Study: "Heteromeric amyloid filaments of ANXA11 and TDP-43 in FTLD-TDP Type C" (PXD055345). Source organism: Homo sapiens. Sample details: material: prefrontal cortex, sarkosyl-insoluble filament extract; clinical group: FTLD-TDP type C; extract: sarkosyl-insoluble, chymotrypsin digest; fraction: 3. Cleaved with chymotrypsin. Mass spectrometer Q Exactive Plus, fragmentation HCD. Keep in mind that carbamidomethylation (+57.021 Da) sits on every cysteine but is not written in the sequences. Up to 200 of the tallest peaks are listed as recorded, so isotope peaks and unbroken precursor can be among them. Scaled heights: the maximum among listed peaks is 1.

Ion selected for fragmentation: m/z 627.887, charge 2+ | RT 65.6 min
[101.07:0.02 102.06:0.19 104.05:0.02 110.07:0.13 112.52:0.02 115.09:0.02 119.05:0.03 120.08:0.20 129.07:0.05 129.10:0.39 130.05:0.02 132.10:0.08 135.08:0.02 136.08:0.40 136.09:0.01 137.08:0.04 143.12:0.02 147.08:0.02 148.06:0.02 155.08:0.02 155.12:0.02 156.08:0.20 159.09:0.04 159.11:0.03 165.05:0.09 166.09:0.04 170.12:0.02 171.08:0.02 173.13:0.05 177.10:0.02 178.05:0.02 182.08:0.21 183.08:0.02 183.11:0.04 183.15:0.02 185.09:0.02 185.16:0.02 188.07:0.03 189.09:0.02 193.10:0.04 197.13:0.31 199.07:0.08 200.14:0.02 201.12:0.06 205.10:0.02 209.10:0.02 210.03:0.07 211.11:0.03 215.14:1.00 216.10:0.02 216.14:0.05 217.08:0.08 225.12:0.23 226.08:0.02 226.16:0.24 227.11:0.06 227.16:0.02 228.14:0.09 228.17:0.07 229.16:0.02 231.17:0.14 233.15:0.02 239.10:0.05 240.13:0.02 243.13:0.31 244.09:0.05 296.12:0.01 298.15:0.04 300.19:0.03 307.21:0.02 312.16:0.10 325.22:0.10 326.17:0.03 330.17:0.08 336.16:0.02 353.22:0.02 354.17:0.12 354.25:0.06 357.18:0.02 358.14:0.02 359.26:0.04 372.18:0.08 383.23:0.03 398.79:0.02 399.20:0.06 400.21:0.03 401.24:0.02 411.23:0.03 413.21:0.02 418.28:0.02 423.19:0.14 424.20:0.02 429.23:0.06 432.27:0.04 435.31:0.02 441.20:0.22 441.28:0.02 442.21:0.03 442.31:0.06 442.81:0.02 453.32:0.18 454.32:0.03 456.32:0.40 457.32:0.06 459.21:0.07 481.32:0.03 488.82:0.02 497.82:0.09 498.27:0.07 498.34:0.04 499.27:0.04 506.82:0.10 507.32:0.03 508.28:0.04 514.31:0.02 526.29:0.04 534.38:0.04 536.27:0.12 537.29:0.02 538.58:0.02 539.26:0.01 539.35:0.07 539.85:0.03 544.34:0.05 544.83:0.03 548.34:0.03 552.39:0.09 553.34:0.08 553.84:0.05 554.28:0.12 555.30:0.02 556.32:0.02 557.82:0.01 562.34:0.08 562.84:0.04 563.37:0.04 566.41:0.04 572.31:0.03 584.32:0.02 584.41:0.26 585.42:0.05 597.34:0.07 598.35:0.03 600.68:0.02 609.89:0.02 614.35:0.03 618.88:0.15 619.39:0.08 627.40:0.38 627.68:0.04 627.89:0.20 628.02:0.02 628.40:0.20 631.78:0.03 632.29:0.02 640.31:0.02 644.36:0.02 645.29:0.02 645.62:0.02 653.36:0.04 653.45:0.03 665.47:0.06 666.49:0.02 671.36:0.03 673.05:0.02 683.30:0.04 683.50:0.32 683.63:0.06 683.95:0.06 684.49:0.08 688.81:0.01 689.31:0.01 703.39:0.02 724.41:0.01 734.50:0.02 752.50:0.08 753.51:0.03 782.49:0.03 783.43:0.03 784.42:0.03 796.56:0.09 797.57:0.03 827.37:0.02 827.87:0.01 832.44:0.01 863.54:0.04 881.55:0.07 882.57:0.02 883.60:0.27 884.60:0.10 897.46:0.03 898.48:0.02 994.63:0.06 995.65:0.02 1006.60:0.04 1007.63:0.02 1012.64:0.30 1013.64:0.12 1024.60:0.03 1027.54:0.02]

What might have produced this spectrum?
EIESIVKPKVL, probability 99%

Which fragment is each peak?
a2 215.14
y4 456.32
b2 243.13
y9 1012.64
y8 883.60
y5 584.41
internal-KP 226.16
b2-H2O 225.12
b4-H2O 441.20
precursor 2+ 627.89
a1 102.06
internal-VKPK 453.32
precursor-H2O 2+ 618.88
y2 231.17
b5-H2O 554.28
y9 isotope 1013.64
b3-H2O 354.17
y8 isotope 884.60
y9 2+ 506.82
internal-VKP 325.22
internal-IES-H2O 312.16
y9-H2O 2+ 497.82
y7 796.56
precursor-H2O 2+ isotope 619.39
internal-ES 217.08
internal-ES-H2O 199.07
y1 132.10
b10 2+ 562.34
internal-IES 330.17
b3 372.18
internal-VK 228.17
b4 459.21
y4 isotope 457.32
internal-KPK 354.25
internal-SI 201.12
internal-ESIV 429.23
y9-H2O 994.63
a2 isotope 216.14
internal-SI-CO 173.13
y5 isotope 585.42
b9-H2O 1006.60
internal-SI-H2O 183.11
y10 2+ 563.37
b10 2+ isotope 562.84
y3 359.26
y9 2+ isotope 507.32
internal-VKPK isotope 454.32
y7 isotope 797.57
b9 1024.60
b6 671.36
internal-SIV 300.19
internal-KP isotope 227.16
internal-ES-CO 189.09

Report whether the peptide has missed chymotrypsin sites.
Zero.